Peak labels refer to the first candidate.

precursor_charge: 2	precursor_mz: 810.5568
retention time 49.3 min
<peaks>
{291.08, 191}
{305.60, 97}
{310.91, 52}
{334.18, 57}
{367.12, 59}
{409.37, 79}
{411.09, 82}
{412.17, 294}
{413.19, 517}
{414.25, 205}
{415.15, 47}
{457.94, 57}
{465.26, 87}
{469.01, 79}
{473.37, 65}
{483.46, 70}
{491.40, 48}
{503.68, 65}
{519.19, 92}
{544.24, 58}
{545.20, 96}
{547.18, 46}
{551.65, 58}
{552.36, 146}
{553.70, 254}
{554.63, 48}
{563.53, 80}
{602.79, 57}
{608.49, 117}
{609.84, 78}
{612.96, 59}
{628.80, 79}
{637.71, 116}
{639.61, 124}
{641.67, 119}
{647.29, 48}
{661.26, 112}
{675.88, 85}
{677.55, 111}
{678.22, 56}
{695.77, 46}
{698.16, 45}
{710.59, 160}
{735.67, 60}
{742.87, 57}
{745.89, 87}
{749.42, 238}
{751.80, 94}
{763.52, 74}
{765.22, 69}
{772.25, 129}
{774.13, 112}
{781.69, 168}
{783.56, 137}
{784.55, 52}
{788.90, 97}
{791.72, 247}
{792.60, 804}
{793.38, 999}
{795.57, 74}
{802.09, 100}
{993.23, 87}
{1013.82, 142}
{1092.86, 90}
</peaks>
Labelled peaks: nothing assigned
Possible identities: unassigned
Precursor neutral mass: 1619.099 Da

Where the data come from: Species of origin: Homo sapiens. Sample details: strain: HEK293T; material: Flag-immunopurified G6PD from cells; genotype: G6PD site-specific acetyl-lysine K432; extract: in-gel trypsin digest of G6PD band. The proteins underwent trypsin digestion. Run on LTQ Orbitrap, fragmented with CID. Fragments were measured at unit resolution, so match them within 0.5 m/z.